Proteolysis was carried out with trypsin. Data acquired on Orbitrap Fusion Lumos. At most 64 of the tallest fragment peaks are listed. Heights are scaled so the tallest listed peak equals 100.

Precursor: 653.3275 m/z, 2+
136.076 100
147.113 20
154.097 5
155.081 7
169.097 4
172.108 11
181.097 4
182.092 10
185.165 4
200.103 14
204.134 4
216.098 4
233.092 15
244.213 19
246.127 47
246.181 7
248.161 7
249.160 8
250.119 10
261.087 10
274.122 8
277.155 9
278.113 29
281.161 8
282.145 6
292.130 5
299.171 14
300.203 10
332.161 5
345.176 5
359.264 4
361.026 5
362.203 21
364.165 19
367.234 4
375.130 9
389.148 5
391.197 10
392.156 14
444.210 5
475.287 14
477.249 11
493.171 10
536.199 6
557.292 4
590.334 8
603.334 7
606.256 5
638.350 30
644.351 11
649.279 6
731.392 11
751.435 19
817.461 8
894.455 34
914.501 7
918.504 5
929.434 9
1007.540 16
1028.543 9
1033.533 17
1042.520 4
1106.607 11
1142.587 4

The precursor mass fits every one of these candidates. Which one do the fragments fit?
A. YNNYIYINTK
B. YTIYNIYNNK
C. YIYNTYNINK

Answer: A

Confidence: 99%
Annotation: 136.08 -> imm Y; 638.35 -> y5; 278.11 -> b2; 362.20 -> y3; 147.11 -> y1; 751.44 -> y6; 364.17 -> a3; 475.29 -> y4; 392.16 -> b3; 250.12 -> a2; 261.09 -> b2-NH3; 391.20 -> internal NYI; 1028.54 -> y8; 375.13 -> b3-NH3; 277.16 -> internal YI; 249.16 -> internal YI-CO; 248.16 -> y2; 914.50 -> y7; 345.18 -> y3-NH3; 1142.59 -> y9; 216.10 -> internal NT
Probable co-eluting peptide: QAVIYQEDIVK/2 at m/z 653.36, with 200.10 -> b2; 246.18 -> y2; 299.17 -> b3; 359.26 -> y3; 603.33 -> y5; 731.39 -> y6; 894.46 -> y7; 1007.54 -> y8; 1106.61 -> y9